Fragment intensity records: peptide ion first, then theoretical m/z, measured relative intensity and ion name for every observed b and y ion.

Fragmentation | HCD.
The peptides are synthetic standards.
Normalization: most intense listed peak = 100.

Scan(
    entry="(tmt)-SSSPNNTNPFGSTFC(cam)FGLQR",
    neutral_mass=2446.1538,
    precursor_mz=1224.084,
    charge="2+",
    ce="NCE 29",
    mzs=[175.119,303.178,317.202,404.234,416.262,473.283,491.266,620.352,702.362,780.382,816.405,917.453,927.451,978.955,1028.498,1031.495,1115.530,1128.548,1172.552,1275.617,1319.620,1332.638,1416.673,1419.670,1520.718,1530.716,1631.763,1667.786,1745.806,1827.817,1859.849,1956.902],
    intensities=[22,6,13,22,2,12,53,11,13,14,24,35,10,12,11,87,14,6,28,19,9,12,100,9,7,32,15,5,8,4,4,25],
    annotation=["y1","y2","b1","b2","y3","y4","b3","y5","b5","y6","b6","b7","y7","y17++","y8","b8","y9","b9","y10","b10","y11","b11","y12","b12","b13","y13","y14","b14","y15","b15","y16","y17"]
)

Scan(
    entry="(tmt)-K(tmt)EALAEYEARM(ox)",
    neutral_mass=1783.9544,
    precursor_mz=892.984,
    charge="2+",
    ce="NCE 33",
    mzs=[166.053,322.154,393.191,486.318,522.234,550.839,587.428,632.371,685.297,696.892,716.471,732.411,787.508,810.461,900.592,971.629,1069.498,1100.672,1198.541,1263.735,1392.777,1463.815],
    intensities=[20,6,64,10,5,37,46,25,20,62,39,42,26,100,27,23,7,52,9,14,51,11],
    annotation=["y1","y2","y3","b5++","y4","b6++","b1","b7++","y5","b8++","b2","b9++","b3","b10++","b4","b5","y9","b6","y10","b7","b8","b9"]
)

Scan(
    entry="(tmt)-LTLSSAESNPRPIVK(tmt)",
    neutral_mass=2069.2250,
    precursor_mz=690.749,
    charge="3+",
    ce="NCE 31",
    mzs=[343.254,376.276,444.302,469.821,475.344,526.843,557.386,570.359,588.428,634.880,644.418,670.398,685.481,693.383],
    intensities=[75,53,35,35,33,6,20,63,8,4,18,8,100,24],
    annotation=["b1","y1","b2","y6++","y2","y7++","b3","y8++","y3","y9++","b4","y10++","y4","b11++"]
)

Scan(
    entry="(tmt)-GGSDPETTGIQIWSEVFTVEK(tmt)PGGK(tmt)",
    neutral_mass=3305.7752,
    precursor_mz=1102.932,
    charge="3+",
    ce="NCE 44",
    mzs=[287.192,344.213,376.276,431.245,433.297,472.818,490.319,546.272,587.371,643.325,772.367,873.415,944.629,974.463,1031.484,1073.672,1144.568,1172.740,1272.627,1385.711,1420.856],
    intensities=[4,3,7,7,3,1,4,100,36,4,17,5,5,5,19,2,7,2,5,1,1],
    annotation=["b1","b2","y1","b3","y2","y5++","y3","b4","y4","b5","b6","b7","y5","b8","b9","y6","b10","y7","b11","b12","y9"]
)

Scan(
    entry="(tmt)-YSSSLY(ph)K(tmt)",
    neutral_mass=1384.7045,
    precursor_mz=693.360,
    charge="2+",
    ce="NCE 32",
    mzs=[376.276,393.234,480.266,567.298,619.305,654.330,732.389,767.414,819.422,906.453,993.486,1010.443],
    intensities=[56,100,56,41,31,30,26,23,43,37,69,15],
    annotation=["y1","b1","b2","b3","y2","b4","y3","b5","y4","y5","y6","b6"]
)

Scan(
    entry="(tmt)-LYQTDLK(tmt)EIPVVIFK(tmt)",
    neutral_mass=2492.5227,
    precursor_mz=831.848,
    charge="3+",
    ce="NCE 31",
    mzs=[343.254,376.276,466.313,506.318,523.344,634.376,636.428,660.900,725.421,735.497,766.005,781.963,822.547,830.490,834.565,850.451,880.024,929.558,930.584,931.618,963.535,986.100,994.613,1044.702,1059.634,1076.145,1173.745,1449.835,1562.919],
    intensities=[10,9,3,4,14,3,12,9,51,10,3,100,33,4,3,20,15,15,7,68,2,9,5,6,3,13,4,2,3],
    annotation=["b1","y1","y6++","b2","y2","b3","y3","b7++","b8++","y4","y9++","b9++","y10++","b10++","y5","b5","b11++","b12++","y12++","y6","b6","b13++","y13++","y7","b14++","y14++","y8","b8","b9"]
)

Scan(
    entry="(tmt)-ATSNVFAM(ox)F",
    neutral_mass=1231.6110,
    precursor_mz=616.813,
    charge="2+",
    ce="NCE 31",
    mzs=[166.086,301.207,313.122,384.159,402.255,489.287,531.227,603.330,702.398,849.467,920.504,1067.539],
    intensities=[4,2,21,6,2,3,1,43,100,49,38,3],
    annotation=["y1","b1","y2","y3","b2","b3","y4","b4","b5","b6","b7","b8"]
)

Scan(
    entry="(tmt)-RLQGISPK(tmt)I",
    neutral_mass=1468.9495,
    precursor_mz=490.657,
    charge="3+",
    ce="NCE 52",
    mzs=[132.102,193.639,250.181,293.710,314.211,342.721,386.271,399.263,442.779,489.360,491.306,499.355,586.413,627.414,673.445,684.435,797.519,884.552,981.604],
    intensities=[7,47,8,4,26,57,100,14,12,58,3,77,39,14,18,29,7,5,4],
    annotation=["y1","b1++","b2++","y3++","b3++","b4++","b1","b5++","b6++","y2","b7++","b2","y3","b3","y4","b4","b5","b6","b7"]
)